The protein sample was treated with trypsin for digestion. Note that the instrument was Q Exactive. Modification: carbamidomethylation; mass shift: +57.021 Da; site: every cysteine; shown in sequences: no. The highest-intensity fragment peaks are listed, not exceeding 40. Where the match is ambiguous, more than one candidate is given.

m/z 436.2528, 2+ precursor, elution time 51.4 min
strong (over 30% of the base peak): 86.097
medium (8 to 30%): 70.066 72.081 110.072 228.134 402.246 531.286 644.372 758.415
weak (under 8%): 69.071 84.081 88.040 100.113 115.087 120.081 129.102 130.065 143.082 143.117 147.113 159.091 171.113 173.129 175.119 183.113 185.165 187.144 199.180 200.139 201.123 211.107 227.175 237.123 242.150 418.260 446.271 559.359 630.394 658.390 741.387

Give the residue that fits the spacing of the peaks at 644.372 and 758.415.
The separation is 114.043, consistent with asparagine (N) at residue mass 114.043.

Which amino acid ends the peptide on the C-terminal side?
Arginine (R).

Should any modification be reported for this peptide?
No modifications to list.

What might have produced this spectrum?
INLENLR [confident]

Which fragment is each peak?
{"Imm-L/I": 86.097, "y1": 175.119, "a2": 200.139, "b2-17": 211.107, "b2": 228.134, "y3": 402.246, "y4": 531.286, "y5": 644.372, "y6-17": 741.387, "y6": 758.415}